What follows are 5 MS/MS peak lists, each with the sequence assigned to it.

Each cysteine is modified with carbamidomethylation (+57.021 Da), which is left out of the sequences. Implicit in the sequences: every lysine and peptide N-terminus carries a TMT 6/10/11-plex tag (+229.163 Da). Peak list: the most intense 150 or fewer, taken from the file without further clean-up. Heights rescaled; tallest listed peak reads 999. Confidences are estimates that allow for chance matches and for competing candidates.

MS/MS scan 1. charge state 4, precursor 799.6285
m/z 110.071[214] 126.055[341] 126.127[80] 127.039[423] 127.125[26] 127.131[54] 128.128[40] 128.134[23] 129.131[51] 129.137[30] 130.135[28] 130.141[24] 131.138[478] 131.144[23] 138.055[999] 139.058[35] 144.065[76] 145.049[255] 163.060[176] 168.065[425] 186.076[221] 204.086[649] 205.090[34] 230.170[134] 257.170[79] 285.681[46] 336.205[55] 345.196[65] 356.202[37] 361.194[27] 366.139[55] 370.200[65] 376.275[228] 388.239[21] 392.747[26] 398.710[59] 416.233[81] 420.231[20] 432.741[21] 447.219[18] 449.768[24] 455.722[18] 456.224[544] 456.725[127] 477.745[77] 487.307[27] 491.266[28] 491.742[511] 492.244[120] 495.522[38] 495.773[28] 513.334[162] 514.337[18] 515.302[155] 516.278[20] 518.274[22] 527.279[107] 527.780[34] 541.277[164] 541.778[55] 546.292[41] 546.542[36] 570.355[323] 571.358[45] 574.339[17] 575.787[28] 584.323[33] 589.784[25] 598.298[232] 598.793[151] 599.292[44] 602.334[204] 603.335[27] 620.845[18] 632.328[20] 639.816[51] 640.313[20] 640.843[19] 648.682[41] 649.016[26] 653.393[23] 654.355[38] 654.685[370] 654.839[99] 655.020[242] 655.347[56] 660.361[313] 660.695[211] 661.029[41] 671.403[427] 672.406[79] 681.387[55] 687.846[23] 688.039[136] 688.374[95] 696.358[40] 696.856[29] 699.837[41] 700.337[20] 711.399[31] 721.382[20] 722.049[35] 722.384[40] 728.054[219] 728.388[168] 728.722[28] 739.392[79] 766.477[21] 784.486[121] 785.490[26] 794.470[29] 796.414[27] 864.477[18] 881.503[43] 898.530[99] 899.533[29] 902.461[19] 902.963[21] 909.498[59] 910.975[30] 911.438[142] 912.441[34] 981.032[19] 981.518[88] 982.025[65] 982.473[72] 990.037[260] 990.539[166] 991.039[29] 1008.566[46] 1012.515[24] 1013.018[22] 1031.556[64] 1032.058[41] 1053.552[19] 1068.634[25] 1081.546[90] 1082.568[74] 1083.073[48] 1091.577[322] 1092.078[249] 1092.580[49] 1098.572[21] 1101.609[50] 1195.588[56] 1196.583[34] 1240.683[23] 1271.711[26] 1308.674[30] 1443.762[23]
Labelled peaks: 110.071 immonium H | 126.127 reporter | 127.125 reporter | 127.131 reporter | 128.128 reporter | 128.134 reporter | 129.131 reporter | 129.137 reporter | 130.135 reporter | 130.141 reporter | 131.138 reporter | 131.144 reporter | 138.055 oxonium HexNAc fragment | 139.058 oxonium HexNAc fragment M+1 | 144.065 oxonium HexNAc fragment | 168.065 oxonium HexNAc-2H2O | 186.076 oxonium HexNAc-H2O | 204.086 oxonium HexNAc | 205.090 oxonium HexNAc M+1 | 230.170 whole tag | 257.170 y2++ | 285.681 y3++ | 336.205 y4++ | 345.196 b1+ | 361.194 b5-H2O++ | 366.139 oxonium HexHexNAc | 370.200 b5++ | 376.275 y1+ | 388.239 a2+ | 392.747 y5++ | 398.710 b6++ | 416.233 b2+ | 447.219 b7-H2O++ | 449.768 y6++ | 456.224 b7++ | 456.725 b7++ M+1 | 487.307 a3+ | 491.742 b8++ | 492.244 b8++ M+1 | 495.522 Y0++++ | 495.773 Y0++++ M+1 | 513.334 y2+ | 514.337 y2+ M+1 | 515.302 b3+ | 541.277 b9++ | 541.778 b9++ M+1 | 546.292 Y1++++ | 546.542 Y1++++ M+1 | 570.355 y3+ | 571.358 y3+ M+1 | 574.339 a4+ | 584.323 b4-H2O+ | 589.784 b10-NH3++ | 598.298 b10++ | 602.334 b4+ | 603.335 b4+ M+1 | 620.845 y10++ | 653.393 y4-H2O+ | 654.839 b11++ | 655.347 b11++ M+1 | 660.361 Y0+++ | 660.695 Y0+++ M+1 | 661.029 Y0+++ M+2 | 671.403 y4+ | 672.406 y4+ M+1 | 696.358 b12-H2O++ | 696.856 b12-H2O++ M+1 | 711.399 a5+ | 721.382 b5-H2O+ | 728.054 Y1+++ | 728.388 Y1+++ M+1 | 728.722 Y1+++ M+2 | 739.392 b5+ | 766.477 y5-H2O+ | 784.486 y5+ | 785.490 y5+ M+1 | 796.414 b6+ | 881.503 y6-NH3+ | 898.530 y6+ | 899.533 y6+ M+1 | 911.438 b7+ | 912.441 b7+ M+1 | 982.473 b8+ | 990.037 Y0++ | 990.539 Y0++ M+1 | 991.039 Y0++ M+2 | 1053.552 a9+ | 1068.634 y8+ | 1081.546 b9+ | 1091.577 Y1++ | 1092.078 Y1++ M+1 | 1092.580 Y1++ M+2 | 1195.588 b10+ | 1196.583 b10+ M+1 | 1240.683 y10+ | 1308.674 b11+
Top candidate: DAVSHGDAVN[Glycan:HexNAc2Hex5]ITGHK
Estimated confidence: 90%
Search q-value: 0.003

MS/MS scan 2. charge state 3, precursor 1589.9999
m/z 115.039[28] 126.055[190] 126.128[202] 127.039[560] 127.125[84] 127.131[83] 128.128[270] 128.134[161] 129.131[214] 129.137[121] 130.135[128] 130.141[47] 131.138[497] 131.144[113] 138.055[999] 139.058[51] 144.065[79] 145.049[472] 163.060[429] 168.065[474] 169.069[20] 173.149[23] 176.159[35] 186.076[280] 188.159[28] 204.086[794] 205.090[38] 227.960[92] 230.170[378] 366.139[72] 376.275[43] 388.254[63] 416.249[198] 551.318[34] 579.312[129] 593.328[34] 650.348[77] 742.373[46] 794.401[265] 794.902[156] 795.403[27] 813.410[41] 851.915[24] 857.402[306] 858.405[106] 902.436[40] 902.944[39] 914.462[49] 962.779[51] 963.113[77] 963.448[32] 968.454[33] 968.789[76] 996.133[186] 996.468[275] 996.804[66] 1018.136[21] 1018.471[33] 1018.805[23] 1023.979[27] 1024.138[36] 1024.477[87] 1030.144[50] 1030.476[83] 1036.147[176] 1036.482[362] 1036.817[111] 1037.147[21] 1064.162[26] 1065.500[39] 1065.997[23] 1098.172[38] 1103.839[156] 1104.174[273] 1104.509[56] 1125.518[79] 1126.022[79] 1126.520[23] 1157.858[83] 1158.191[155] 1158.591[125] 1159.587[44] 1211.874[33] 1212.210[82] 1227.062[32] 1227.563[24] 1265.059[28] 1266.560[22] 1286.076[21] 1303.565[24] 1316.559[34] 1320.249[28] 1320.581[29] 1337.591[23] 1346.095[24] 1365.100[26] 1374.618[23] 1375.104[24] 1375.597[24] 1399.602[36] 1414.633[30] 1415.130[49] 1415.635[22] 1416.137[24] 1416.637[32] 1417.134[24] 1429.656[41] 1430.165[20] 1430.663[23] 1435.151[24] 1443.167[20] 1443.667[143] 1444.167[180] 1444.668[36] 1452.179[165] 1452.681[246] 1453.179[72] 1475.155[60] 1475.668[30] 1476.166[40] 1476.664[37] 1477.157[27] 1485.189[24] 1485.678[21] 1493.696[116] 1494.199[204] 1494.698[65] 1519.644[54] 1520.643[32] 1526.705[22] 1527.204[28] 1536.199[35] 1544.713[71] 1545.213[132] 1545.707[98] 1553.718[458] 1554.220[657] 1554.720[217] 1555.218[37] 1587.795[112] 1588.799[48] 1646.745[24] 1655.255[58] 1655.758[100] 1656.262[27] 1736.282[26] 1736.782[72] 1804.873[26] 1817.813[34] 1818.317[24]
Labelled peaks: 126.128 reporter | 127.125 reporter | 127.131 reporter | 128.128 reporter | 128.134 reporter | 129.131 reporter | 129.137 reporter | 130.135 reporter | 130.141 reporter | 131.138 reporter | 131.144 reporter | 138.055 oxonium HexNAc fragment | 139.058 oxonium HexNAc fragment M+1 | 144.065 oxonium HexNAc fragment | 168.065 oxonium HexNAc-2H2O | 169.069 oxonium HexNAc-2H2O M+1 | 186.076 oxonium HexNAc-H2O | 204.086 oxonium HexNAc | 205.090 oxonium HexNAc M+1 | 230.170 whole tag | 366.139 oxonium HexHexNAc | 376.275 y1+ | 388.254 a1+ | 416.249 b1+ | 551.318 a2+ | 579.312 b2+ | 593.328 y3+ | 650.348 y4+ | 742.373 b3+ | 794.401 y11++ | 794.902 y11++ M+1 | 795.403 y11++ M+2 | 813.410 y5+ | 851.915 y12++ | 857.402 b4+ | 858.405 b4+ M+1 | 902.436 y13++ | 902.944 y13++ M+1 | 914.462 y6+ | 968.454 Y0+++ | 968.789 Y0+++ M+1 | 1023.979 y15++ | 1036.147 Y1+++ | 1036.482 Y1+++ M+1 | 1036.817 Y1+++ M+2 | 1037.147 Y1+++ M+3 | 1103.839 Y2+++ | 1104.174 Y2+++ M+1 | 1104.509 Y2+++ M+2 | 1157.858 Y3+++ | 1158.191 Y3+++ M+1 | 1158.591 y8+ | 1159.587 y8+ M+1 | 1211.874 Y4+++ | 1212.210 Y4+++ M+1 | 1316.559 b8+ | 1429.656 b9+ | 1430.663 b9+ M+1 | 1452.179 Y0++ | 1452.681 Y0++ M+1 | 1453.179 Y0++ M+2 | 1553.718 Y1++ | 1554.220 Y1++ M+1 | 1554.720 Y1++ M+2 | 1555.218 Y1++ M+3 | 1587.795 y11+ | 1588.799 y11+ M+1 | 1655.255 Y2++ | 1655.758 Y2++ M+1 | 1656.262 Y2++ M+2 | 1736.282 Y3++ | 1736.782 Y3++ M+1
Top candidate: WYYDN[Glycan:HexNAc2Hex9]ETDICRPFTYGGCK
Estimated confidence: 90%
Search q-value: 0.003

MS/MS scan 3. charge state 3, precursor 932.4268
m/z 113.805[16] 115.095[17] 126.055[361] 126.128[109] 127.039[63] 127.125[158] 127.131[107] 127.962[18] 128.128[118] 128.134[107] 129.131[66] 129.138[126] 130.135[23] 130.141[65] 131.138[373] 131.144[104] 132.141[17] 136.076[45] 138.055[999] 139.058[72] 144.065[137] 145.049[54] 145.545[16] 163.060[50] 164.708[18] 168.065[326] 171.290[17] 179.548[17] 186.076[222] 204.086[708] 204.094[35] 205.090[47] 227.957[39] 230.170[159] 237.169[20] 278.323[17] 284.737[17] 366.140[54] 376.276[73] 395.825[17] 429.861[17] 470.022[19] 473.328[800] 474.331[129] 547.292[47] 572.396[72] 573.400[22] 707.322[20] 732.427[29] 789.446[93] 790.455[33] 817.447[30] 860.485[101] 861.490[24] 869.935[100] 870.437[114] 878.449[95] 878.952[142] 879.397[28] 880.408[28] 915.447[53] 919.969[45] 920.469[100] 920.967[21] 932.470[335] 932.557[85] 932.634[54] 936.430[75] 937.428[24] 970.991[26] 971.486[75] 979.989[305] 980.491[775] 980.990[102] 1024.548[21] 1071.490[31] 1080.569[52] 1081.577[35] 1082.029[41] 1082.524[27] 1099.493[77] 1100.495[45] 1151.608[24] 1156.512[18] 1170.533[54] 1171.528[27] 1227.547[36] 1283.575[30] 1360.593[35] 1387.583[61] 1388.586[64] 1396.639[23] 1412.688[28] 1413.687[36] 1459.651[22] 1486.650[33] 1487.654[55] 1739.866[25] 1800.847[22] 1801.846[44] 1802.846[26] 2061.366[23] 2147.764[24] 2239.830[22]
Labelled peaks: 126.128 reporter | 127.125 reporter | 127.131 reporter | 128.128 reporter | 128.134 reporter | 129.131 reporter | 129.138 reporter | 130.135 reporter | 130.141 reporter | 131.138 reporter | 131.144 reporter | 132.141 reporter M+1 | 136.076 immonium Y | 138.055 oxonium HexNAc fragment | 139.058 oxonium HexNAc fragment M+1 | 144.065 oxonium HexNAc fragment | 168.065 oxonium HexNAc-2H2O | 186.076 oxonium HexNAc-H2O | 204.086 oxonium HexNAc | 205.090 oxonium HexNAc M+1 | 230.170 whole tag | 237.169 y2++ | 366.140 oxonium HexHexNAc | 376.276 y1+ | 473.328 y2+ | 474.331 y2+ M+1 | 572.396 y3+ | 573.400 y3+ M+1 | 732.427 y4+ | 789.446 y5+ | 790.455 y5+ M+1 | 860.485 y6+ | 861.490 y6+ M+1 | 878.449 Y0++ | 878.952 Y0++ M+1 | 979.989 Y1++ | 1080.569 y8+ | 1081.577 y8+ M+1 | 1151.608 y9+ | 1283.575 b10+ | 1412.688 y11+ | 1413.687 y11+ M+1
Top candidate: NCTAGYAGCVPK carrying about 1038 Da of N-glycan of unsettled composition, taking the precursor as the M+1 isotope peak
Estimated confidence: 90%

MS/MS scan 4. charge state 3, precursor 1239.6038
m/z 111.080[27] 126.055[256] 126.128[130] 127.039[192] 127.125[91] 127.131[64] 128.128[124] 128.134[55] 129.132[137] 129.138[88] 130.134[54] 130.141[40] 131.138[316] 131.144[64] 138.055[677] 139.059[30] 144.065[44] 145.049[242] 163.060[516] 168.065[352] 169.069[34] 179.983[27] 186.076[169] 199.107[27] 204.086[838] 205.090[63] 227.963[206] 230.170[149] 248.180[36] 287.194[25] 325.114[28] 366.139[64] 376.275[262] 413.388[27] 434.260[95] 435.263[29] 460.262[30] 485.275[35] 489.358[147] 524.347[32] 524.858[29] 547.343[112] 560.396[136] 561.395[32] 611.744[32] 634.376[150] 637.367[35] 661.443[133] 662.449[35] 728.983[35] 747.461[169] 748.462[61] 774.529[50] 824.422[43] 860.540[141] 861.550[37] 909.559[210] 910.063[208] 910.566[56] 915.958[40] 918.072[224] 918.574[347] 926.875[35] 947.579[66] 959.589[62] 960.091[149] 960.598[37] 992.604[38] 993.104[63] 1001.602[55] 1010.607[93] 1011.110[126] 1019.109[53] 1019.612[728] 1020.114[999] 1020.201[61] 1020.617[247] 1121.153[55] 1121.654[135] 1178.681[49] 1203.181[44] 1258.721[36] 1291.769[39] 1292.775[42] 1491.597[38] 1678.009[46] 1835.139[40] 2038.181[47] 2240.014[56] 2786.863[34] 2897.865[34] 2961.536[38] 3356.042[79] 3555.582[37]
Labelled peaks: 126.128 reporter | 127.125 reporter | 127.131 reporter | 128.128 reporter | 128.134 reporter | 129.132 reporter | 129.138 reporter | 130.134 reporter | 130.141 reporter | 131.138 reporter | 131.144 reporter | 138.055 oxonium HexNAc fragment | 139.059 oxonium HexNAc fragment M+1 | 144.065 oxonium HexNAc fragment | 168.065 oxonium HexNAc-2H2O | 169.069 oxonium HexNAc-2H2O M+1 | 186.076 oxonium HexNAc-H2O | 204.086 oxonium HexNAc | 205.090 oxonium HexNAc M+1 | 230.170 whole tag | 287.194 b1+ | 366.139 oxonium HexHexNAc | 376.275 y1+ | 434.260 b2+ | 435.263 b2+ M+1 | 489.358 y2+ | 547.343 b3+ | 560.396 y3+ | 561.395 y3+ M+1 | 634.376 b4+ | 661.443 y4+ | 662.449 y4+ M+1 | 747.461 b5+ | 748.462 b5+ M+1 | 774.529 y5+ | 860.540 b6+ | 861.550 b6+ M+1 | 918.072 Y0++ | 918.574 Y0++ M+1 | 947.579 b7+ | 1019.612 Y1++ | 1020.114 Y1++ M+1 | 1020.617 Y1++ M+2 | 1121.153 Y2++ | 1121.654 Y2++ M+1 | 1258.721 b10-NH3+ | 1835.139 Y0+
Top candidate: GFLSILSNLTAIK carrying about 1882 Da of N-glycan of unsettled composition
Estimated confidence: 90%

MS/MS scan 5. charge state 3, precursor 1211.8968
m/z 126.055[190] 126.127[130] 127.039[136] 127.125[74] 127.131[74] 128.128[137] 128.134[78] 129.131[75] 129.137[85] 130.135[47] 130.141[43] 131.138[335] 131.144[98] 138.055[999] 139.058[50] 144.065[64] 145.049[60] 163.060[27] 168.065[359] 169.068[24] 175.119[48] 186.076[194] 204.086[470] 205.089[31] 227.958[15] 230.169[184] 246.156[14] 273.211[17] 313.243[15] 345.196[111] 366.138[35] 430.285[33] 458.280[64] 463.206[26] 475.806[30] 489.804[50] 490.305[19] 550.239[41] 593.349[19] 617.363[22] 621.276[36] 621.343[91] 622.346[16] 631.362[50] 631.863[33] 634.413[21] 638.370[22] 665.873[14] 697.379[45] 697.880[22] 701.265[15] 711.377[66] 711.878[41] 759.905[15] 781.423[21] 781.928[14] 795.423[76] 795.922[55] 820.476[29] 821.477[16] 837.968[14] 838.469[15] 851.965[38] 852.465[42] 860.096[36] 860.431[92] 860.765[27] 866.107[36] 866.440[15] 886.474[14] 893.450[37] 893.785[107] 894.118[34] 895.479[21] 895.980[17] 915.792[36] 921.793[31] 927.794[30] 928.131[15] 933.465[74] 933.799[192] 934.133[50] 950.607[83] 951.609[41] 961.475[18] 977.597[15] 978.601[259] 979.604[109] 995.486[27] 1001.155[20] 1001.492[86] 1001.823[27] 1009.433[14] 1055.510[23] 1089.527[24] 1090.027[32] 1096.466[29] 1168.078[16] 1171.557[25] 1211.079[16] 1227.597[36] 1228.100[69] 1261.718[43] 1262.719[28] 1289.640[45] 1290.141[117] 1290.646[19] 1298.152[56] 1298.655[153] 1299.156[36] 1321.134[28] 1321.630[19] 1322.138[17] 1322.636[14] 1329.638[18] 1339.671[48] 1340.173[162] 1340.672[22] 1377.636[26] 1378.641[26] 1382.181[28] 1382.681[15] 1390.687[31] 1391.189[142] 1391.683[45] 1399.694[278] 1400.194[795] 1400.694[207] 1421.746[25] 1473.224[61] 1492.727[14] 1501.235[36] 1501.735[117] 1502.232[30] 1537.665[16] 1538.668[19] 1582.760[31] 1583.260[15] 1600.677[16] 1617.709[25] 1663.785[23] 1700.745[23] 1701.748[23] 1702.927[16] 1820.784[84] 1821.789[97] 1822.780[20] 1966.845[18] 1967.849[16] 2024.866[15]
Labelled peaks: 126.127 reporter | 127.125 reporter | 127.131 reporter | 128.128 reporter | 128.134 reporter | 129.131 reporter | 129.137 reporter | 130.135 reporter | 130.141 reporter | 131.138 reporter | 131.144 reporter | 138.055 oxonium HexNAc fragment | 139.058 oxonium HexNAc fragment M+1 | 144.065 oxonium HexNAc fragment | 168.065 oxonium HexNAc-2H2O | 169.068 oxonium HexNAc-2H2O M+1 | 175.119 y1+ | 186.076 oxonium HexNAc-H2O | 204.086 oxonium HexNAc | 205.089 oxonium HexNAc M+1 | 230.169 whole tag | 246.156 y2+ | 345.196 b1+ | 366.138 oxonium HexHexNAc | 430.285 a2+ | 458.280 b2+ | 463.206 y4+ | 489.804 b4++ | 490.305 b4++ M+1 | 550.239 y5+ | 593.349 a3+ | 621.276 y6+ | 621.343 b3+ | 622.346 b3+ M+1 | 631.362 b7++ | 631.863 b7++ M+1 | 634.413 internal-IYK | 711.377 b8++ | 711.878 b8++ M+1 | 759.905 b9++ | 795.423 b10++ | 795.922 b10++ M+1 | 851.965 b11++ | 852.465 b11++ M+1 | 886.474 b12-H2O++ | 895.479 b12++ | 895.980 b12++ M+1 | 933.465 Y1+++ | 933.799 Y1+++ M+1 | 934.133 Y1+++ M+2 | 950.607 a4+ | 951.609 a4+ M+1 | 978.601 b4+ | 979.604 b4+ M+1 | 1001.155 Y2+++ | 1261.718 b7+ | 1262.719 b7+ M+1 | 1298.152 Y0++ | 1298.655 Y0++ M+1 | 1299.156 Y0++ M+2 | 1399.694 Y1++ | 1400.194 Y1++ M+1 | 1400.694 Y1++ M+2 | 1421.746 b8+ | 1501.235 Y2++ | 1501.735 Y2++ M+1 | 1502.232 Y2++ M+2 | 1600.677 y16-NH3+ | 1617.709 y16+ | 1702.927 b11+
Top candidate: DIYKPGECPALSANASGCAR plus an N-glycan near 1038 Da; its composition is open
Estimated confidence: 90%

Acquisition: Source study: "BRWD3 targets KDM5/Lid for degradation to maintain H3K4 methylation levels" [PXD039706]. organism=Drosophila melanogaster. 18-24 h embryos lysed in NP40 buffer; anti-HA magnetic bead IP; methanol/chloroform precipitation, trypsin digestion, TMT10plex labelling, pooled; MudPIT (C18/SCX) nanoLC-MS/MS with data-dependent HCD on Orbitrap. Sample details: material: embryos; time: 18-24 h after egg laying; extract: anti-HA immunoprecipitation; mixed conditions: BRWD3-HA IP and Oregon-R control IP, 3 replicates each. The enzyme used for digestion was trypsin. Which instrument and fragmentation? Orbitrap Fusion and HCD.